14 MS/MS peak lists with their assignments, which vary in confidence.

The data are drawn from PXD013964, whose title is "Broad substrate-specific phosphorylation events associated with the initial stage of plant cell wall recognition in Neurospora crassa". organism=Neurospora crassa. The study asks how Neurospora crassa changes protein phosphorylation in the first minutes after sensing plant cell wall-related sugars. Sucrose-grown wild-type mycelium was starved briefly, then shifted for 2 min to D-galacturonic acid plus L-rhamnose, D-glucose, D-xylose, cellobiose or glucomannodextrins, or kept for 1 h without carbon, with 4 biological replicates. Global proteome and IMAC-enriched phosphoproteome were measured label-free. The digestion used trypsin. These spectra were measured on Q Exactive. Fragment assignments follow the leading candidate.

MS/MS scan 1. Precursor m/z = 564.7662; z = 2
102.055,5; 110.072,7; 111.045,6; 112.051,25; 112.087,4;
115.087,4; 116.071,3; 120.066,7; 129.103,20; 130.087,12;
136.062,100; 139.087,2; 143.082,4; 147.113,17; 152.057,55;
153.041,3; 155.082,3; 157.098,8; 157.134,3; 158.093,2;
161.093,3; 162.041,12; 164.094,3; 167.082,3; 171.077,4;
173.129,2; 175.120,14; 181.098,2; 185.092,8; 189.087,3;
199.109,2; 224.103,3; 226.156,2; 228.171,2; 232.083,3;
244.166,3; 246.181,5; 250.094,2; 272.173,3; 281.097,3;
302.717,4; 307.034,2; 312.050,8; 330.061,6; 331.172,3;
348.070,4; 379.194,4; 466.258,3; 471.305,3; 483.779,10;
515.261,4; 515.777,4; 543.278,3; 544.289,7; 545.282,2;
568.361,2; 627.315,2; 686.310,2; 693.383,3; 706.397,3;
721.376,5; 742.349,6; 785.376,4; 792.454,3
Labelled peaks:
imm R-NH3 112.087
y1-NH3 158.093
y1 175.120
b2-H2O 185.092
y2 272.173
b6 627.315
b7 742.349
Best match: TTNNPVDDPR - 90%
Molecular formula: C45H73N15O19
Cleavages seen: 4 of 9

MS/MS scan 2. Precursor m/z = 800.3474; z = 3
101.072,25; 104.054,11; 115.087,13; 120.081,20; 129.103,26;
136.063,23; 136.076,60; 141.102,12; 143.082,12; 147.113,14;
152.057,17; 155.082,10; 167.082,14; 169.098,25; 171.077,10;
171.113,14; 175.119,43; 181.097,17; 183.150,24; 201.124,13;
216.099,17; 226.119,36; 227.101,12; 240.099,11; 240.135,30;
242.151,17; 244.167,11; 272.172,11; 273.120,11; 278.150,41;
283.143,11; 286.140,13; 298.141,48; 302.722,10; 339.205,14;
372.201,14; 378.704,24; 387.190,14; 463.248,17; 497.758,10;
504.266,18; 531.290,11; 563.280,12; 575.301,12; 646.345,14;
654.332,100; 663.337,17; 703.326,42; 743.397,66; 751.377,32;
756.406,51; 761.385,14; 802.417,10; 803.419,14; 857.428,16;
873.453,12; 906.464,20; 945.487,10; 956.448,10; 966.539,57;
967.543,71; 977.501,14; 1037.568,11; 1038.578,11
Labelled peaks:
imm Q 101.072
y1-H2O 129.103
imm Y 136.076
y1 147.113
int PAA 240.135
int AAV 242.151
b3-H2O 298.141
int PAAV 339.205
y7++ 372.201
y3-H2O 387.190
y4 504.266
y5 575.301
y6 646.345
y7 743.397
y8 906.464
y9 977.501
Best match: DSLQQADES(+79.97)PEAAAYPAAVEEK - 75% or DS(+79.97)LQQADESPEAAAYPAAVEEK - 15%
Positional isomers that this scan does not fully resolve.

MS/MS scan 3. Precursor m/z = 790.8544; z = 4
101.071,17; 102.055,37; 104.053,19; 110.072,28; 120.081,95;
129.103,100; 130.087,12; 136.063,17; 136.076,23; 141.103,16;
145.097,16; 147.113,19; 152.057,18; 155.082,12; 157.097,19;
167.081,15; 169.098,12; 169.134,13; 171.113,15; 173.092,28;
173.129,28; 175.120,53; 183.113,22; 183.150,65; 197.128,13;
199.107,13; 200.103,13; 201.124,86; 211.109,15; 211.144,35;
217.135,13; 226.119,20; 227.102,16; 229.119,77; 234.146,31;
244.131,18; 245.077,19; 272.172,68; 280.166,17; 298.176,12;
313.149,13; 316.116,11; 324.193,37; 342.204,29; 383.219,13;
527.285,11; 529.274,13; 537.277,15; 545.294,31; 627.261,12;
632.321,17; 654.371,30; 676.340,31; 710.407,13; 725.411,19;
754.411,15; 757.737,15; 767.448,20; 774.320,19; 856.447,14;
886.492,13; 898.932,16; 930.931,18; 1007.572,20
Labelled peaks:
imm Q 101.071
imm M 104.053
imm H 110.072
imm F 120.081
a2 145.097
b2-H2O 155.082
b2 173.092
y1 175.120
b3-H2O 226.119
b3 244.131
int PIS-H2O 280.166
int PIS 298.176
y3 383.219
y6 654.371
y7 725.411
y8 856.447
Best match: TAAQFSVS(+79.97)PSTFQS(+79.97)PISSSSFMASALAHR - 35% or TAAQFS(+79.97)VSPSTFQS(+79.97)PISSSSFMASALAHR - 15% or TAAQFS(+79.97)VS(+79.97)PSTFQSPISSSSFMASALAHR - 5% or TAAQFSVSPS(+79.97)TFQS(+79.97)PISSSSFMASALAHR - 5%
Positional isomers that this scan does not fully resolve.

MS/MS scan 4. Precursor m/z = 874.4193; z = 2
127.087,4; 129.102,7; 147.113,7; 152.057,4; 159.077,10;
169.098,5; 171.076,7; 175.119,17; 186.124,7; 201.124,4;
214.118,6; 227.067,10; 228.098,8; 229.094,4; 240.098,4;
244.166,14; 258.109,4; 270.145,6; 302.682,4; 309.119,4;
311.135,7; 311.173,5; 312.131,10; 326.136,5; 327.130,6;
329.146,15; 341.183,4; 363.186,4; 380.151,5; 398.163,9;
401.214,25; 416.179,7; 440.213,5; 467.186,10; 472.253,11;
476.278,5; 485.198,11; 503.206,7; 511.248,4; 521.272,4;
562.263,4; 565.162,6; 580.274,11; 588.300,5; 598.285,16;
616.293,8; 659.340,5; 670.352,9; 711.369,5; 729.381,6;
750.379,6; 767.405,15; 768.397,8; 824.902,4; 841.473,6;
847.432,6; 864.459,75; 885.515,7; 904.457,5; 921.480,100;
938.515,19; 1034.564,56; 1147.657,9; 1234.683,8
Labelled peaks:
b2 159.077
int AP 169.098
y1 175.119
int SI 201.124
b3-H3PO4 228.098
int PTA 270.145
b4-H3PO4 329.146
y3 401.214
b5-H3PO4 416.179
y4 472.253
b6-H3PO4 503.206
b7-H3PO4 616.293
y6 670.352
b8-H3PO4 729.381
y7-NH3 750.379
y7 767.405
y8-NH3 847.432
y8 864.459
y9-NH3 904.457
y9 921.480
y10 1034.564
y11 1147.657
y12 1234.683
Best match: SAS(+79.97)TSSILGPPPTAPER - 45% or SAST(+79.97)SSILGPPPTAPER - 25% or SASTS(+79.97)SILGPPPTAPER - 25%
Positional isomers that this scan does not fully resolve.

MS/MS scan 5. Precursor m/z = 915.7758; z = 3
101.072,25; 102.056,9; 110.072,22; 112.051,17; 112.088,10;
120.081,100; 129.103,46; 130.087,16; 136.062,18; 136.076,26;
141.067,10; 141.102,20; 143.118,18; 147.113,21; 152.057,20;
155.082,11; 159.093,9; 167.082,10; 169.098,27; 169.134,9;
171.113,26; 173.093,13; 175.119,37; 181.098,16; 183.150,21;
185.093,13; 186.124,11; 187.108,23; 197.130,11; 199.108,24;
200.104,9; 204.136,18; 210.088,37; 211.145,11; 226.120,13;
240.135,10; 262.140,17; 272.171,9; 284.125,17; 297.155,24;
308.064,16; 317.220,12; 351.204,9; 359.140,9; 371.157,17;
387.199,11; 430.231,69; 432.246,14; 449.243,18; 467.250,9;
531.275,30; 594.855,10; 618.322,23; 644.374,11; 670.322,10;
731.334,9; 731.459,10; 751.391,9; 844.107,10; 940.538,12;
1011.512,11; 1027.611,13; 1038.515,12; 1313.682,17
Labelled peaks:
imm Q 101.072
imm R-NH3 112.088
y1-H2O 129.103
y1-NH3 130.087
b2-H3PO4 141.067
y1 147.113
imm W 159.093
y2 262.140
int PAD 284.125
int PAQ 297.155
b3-H3PO4 308.064
int PTGD 371.157
y4 430.231
y5 531.275
y6 644.374
int PTGDWL 670.322
b7-H3PO4 731.334
b10-H3PO4 1038.515
y12 1313.682
Best match: T(+79.97)GS(+79.97)PLGRPPLPAQPTGDWLITPADK - 90%
Molecular formula: C117H187N31O41P2
Cleavages seen: 6 of 24

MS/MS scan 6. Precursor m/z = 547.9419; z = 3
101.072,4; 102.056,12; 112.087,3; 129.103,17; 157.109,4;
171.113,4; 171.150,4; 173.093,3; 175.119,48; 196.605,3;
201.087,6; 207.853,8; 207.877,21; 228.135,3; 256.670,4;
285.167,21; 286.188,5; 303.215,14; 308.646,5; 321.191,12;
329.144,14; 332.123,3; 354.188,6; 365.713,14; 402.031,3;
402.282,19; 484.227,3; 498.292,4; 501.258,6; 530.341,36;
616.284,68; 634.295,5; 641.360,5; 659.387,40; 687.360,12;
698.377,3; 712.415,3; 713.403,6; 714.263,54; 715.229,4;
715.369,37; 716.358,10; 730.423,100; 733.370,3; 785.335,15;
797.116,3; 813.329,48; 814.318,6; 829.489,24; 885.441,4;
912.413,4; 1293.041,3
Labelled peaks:
imm Q 101.072
imm E 102.056
imm R-NH3 112.087
y1-H2O 157.109
int VA 171.113
int AE-CO 173.093
y1 175.119
int AE 201.087
int QV 228.135
b2 285.167
y2-NH3 286.188
y2 303.215
b5-H3PO4++ 308.646
y5-H2O++ 321.191
int AEQ 329.144
b3-H3PO4 354.188
y6++ 365.713
y3 402.282
b4-H3PO4 501.258
y4 530.341
b5-H3PO4 616.284
y5 659.387
y6-H2O 712.415
y6-NH3 713.403
b5 714.263
y6 730.423
a6 785.335
b6 813.329
y7 829.489
Best match: RQS(+79.97)FDVVAEQVKR - 99%
Molecular formula: C67H113N22O24P
Cleavages seen: 9 of 12

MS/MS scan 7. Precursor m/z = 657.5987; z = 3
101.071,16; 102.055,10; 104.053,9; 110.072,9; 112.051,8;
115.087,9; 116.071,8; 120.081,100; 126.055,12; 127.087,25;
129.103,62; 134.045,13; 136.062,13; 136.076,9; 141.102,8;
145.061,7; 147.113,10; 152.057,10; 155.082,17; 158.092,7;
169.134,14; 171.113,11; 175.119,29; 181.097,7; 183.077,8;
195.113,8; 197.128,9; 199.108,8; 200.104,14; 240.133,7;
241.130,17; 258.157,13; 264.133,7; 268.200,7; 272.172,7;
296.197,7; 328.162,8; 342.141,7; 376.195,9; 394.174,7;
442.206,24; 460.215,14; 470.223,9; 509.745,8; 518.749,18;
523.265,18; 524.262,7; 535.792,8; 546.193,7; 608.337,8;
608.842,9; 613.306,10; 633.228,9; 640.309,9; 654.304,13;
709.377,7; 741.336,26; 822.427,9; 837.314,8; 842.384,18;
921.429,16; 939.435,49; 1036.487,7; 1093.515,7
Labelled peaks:
imm Q 101.071
imm M 104.053
imm F 120.081
int GP-CO 127.087
b2 145.061
int GP 155.082
y1-NH3 158.092
int PT-CO 171.113
y1 175.119
int PT-H2O 181.097
int PP 195.113
int PT 199.108
b4-H3PO4 342.141
y3 376.195
y8++ 470.223
y9-H2O++ 509.745
y9++ 518.749
y4 523.265
b6-H3PO4 546.193
b7-H3PO4 633.228
y5 654.304
y6 741.336
b9-H3PO4 837.314
y7 842.384
y8-H2O 921.429
y8 939.435
y9 1036.487
y10 1093.515
Best match: SGS(+79.97)QGM(+15.99)SFGPPTSMFNSR - 55% or SGSQGM(+15.99)S(+79.97)FGPPTSMFNSR - 30% or S(+79.97)GSQGM(+15.99)SFGPPTSMFNSR - 15%
Positional isomers that this scan does not fully resolve.

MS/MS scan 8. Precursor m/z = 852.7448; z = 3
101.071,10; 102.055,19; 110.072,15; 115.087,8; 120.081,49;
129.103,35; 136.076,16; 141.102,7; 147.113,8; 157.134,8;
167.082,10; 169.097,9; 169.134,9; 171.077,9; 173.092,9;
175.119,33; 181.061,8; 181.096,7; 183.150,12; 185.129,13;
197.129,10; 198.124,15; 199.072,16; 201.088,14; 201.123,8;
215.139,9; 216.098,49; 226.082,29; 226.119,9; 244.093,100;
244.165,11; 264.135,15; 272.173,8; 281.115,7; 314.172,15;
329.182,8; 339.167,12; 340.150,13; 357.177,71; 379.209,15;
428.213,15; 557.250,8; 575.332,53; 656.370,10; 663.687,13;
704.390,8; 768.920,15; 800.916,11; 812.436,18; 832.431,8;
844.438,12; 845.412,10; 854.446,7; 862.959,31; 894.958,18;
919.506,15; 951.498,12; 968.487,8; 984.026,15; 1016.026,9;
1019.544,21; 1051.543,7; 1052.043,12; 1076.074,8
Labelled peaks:
imm E 102.055
imm F 120.081
int LA-CO 157.134
int PV-CO 169.134
int AE-CO 173.092
y1 175.119
int LA 185.129
int PV 197.129
int AE 201.088
int LT 215.139
a2 216.098
b2-H2O 226.082
b2 244.093
int ELA 314.172
a3 329.182
b3-H2O 339.167
b3-NH3 340.150
b3 357.177
y3 379.209
b4 428.213
y5 575.332
y15-H3PO4++ 800.916
y16-H3PO4++ 844.438
y17-H3PO4++ 894.958
y18-H3PO4++ 951.498
y19-H3PO4++ 1016.026
y20-H3PO4++ 1051.543
y20-H3PO4++ isotope 1052.043
Best match: NELAELTSPTLTRPGSM(+15.99)S(+79.97)PVGFR - 65% or NELAELTSPTLTRPGS(+79.97)M(+15.99)SPVGFR - 10%
Positional isomers that this scan does not fully resolve.

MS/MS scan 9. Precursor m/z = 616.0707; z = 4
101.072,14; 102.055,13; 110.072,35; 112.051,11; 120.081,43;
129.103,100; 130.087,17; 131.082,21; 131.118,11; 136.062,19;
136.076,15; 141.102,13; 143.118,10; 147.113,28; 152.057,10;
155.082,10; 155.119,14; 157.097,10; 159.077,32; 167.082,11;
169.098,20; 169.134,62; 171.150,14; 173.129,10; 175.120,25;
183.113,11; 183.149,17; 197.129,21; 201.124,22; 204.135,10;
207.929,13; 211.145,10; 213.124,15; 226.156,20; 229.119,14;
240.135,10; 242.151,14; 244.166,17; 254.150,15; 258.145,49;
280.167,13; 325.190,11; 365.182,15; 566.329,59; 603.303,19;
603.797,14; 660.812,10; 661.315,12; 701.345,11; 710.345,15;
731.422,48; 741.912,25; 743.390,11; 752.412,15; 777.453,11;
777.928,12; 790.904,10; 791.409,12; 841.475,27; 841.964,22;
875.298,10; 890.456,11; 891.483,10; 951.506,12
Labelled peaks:
imm E 102.055
imm F 120.081
y1-H2O 129.103
y1-NH3 130.087
a2 131.082
y1 147.113
b2 159.077
b3-H2O 240.135
int PVG 254.150
b3 258.145
int PVGA 325.190
y6 731.422
y14-H3PO4++ 741.912
b22+++ 743.390
y14++ 790.904
y14++ isotope 791.409
y17-H3PO4++ 841.475
y17++ 890.456
Best match: SAVVEPVGAAPAVS(+79.97)SARTPPRFSK - 40% or SAVVEPVGAAPAVSSART(+79.97)PPRFSK - 25% or SAVVEPVGAAPAVSS(+79.97)ARTPPRFSK - 20%
Positional isomers that this scan does not fully resolve.

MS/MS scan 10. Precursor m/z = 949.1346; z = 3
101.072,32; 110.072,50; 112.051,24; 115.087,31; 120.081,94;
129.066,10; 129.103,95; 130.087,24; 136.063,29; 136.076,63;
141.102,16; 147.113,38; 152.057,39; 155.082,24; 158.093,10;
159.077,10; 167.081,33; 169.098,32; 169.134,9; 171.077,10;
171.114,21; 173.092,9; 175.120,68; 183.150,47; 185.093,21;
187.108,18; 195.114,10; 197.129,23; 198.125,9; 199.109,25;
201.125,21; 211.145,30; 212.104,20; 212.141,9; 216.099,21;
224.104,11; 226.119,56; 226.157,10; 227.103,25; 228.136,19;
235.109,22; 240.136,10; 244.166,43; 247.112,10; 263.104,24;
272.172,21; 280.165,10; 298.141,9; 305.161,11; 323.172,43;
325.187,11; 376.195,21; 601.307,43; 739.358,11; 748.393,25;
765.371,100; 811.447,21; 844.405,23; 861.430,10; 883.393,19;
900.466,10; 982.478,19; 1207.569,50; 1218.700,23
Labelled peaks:
imm Q 101.072
imm F 120.081
y1-NH3 158.093
y1 175.120
int PPQ 323.172
int PQV 325.187
y3 376.195
y14++ 765.371
b8-NH3 844.405
b8 861.430
y8 883.393
y9 982.478
y11 1207.569
b13-H3PO4 1218.700
Best match: GRKPS(+79.97)ALASTPGLPPQPQVAFSSDNSR - 60% or GRKPSALAST(+79.97)PGLPPQPQVAFSSDNSR - 20% or GRKPSALAS(+79.97)TPGLPPQPQVAFSSDNSR - 10%
Positional isomers that this scan does not fully resolve.

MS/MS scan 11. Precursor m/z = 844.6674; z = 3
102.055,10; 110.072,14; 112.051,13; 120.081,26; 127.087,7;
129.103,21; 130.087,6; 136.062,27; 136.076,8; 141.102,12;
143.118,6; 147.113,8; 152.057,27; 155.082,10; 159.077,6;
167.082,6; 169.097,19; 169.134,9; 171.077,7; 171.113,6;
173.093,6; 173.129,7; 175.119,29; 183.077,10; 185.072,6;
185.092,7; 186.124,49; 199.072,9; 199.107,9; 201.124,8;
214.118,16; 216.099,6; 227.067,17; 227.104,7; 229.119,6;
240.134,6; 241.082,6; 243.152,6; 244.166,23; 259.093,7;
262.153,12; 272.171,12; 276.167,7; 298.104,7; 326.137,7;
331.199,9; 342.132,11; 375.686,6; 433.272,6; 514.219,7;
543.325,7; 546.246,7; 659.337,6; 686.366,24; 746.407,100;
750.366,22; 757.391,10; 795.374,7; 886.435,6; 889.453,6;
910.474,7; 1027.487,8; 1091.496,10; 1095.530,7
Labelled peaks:
imm E 102.055
y1 175.119
a2 186.124
b2 214.118
y2 262.153
b3-NH3 326.137
y6++ 375.686
y9++ 546.246
y6-CH4SO 686.366
y6 750.366
y9-CH4SO 1027.487
y9 1091.496
Best match: NVEEDNESDLS(+79.97)EPEDPM(+15.99)MLSR - 45% or NVEEDNESDLS(+79.97)EPEDPMM(+15.99)LSR - 30% or NVEEDNES(+79.97)DLSEPEDPM(+15.99)MLSR - 10%
Positional isomers that this scan does not fully resolve.

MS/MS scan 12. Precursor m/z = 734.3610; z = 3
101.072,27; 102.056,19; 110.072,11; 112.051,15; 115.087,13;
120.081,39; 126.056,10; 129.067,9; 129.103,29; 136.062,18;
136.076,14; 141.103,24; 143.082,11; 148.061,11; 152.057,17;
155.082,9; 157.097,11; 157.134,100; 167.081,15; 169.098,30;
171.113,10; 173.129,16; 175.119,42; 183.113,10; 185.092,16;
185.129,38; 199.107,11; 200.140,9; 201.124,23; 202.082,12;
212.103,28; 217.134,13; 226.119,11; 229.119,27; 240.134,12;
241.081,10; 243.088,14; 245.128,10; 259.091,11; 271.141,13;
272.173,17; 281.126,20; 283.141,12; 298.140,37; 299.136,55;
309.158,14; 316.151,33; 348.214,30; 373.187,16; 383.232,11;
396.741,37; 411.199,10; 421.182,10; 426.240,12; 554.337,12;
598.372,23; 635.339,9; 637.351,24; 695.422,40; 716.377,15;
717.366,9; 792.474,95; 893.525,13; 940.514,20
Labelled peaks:
imm Q 101.072
imm F 120.081
y1-H2O 129.103
a2 157.134
b2 185.129
int SPN-H2O 281.126
int PNA 283.141
int SPN 299.136
y6++ 348.214
int PFQ 373.187
y7++ 396.741
int PNAQ 411.199
y5 598.372
y6 695.422
y7 792.474
y8 893.525
Best match: AISSPNAQS(+79.97)PFQTPPPTRPK - 55% or AISS(+79.97)PNAQSPFQTPPPTRPK - 25%
Positional isomers that this scan does not fully resolve.

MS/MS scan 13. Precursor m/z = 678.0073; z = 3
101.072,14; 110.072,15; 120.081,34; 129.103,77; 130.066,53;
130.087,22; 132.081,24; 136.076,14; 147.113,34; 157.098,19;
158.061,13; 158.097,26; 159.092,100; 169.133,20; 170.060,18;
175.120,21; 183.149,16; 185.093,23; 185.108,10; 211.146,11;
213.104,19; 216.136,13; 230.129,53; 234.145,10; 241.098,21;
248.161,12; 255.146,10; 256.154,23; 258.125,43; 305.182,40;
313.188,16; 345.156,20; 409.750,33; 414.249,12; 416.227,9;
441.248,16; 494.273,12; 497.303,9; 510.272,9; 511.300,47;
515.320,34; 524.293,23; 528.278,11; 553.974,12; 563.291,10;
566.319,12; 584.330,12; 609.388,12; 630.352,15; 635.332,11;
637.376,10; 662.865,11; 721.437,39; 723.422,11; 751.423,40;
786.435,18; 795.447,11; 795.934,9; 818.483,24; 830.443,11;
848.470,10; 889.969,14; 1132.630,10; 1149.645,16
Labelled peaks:
imm Q 101.072
y1-H2O 129.103
y1-NH3 130.087
y1 147.113
imm W 159.092
a2 230.129
y2 248.161
b2 258.125
y3 305.182
b3 345.156
y5 515.320
y15+++ 563.291
y11++ 584.330
y8 786.435
y15-H3PO4++ 795.447
y11-H2O 1149.645
Best match: WASPS(+79.97)KQPQRPSSPLGTK - 80% or WASPSKQPQRPSS(+79.97)PLGTK - 5%
Positional isomers that this scan does not fully resolve.

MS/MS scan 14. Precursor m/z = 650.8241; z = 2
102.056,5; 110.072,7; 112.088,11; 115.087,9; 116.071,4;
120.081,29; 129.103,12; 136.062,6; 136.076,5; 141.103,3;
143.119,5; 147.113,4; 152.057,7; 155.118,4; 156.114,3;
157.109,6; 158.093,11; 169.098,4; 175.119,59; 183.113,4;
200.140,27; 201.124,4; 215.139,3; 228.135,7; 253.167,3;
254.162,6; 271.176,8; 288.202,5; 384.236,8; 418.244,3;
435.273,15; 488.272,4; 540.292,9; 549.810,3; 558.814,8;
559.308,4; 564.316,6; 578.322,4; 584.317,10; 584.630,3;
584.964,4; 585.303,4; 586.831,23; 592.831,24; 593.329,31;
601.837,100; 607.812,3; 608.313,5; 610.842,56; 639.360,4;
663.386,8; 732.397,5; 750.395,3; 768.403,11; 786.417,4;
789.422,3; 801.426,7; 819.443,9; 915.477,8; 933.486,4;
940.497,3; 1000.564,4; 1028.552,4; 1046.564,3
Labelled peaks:
imm E 102.056
imm R-NH3 112.088
imm F 120.081
y1-H2O 157.109
y1-NH3 158.093
y1 175.119
a2 200.140
b2 228.135
y2-NH3 271.176
y2 288.202
b3 384.236
y3-NH3 418.244
y3 435.273
y8-H3PO4++ 488.272
b5-H3PO4 540.292
y4 564.316
precursor-H3PO4++ 601.837
b6-H3PO4 639.360
y5 663.386
b7-H3PO4 768.403
y7-H3PO4 819.443
b8-H3PO4 915.477
b9-H3PO4 1028.552
Best match: NIRSS(+79.97)VEFLR - 70% or NIRS(+79.97)SVEFLR - 25%
Positional isomers that this scan does not fully resolve.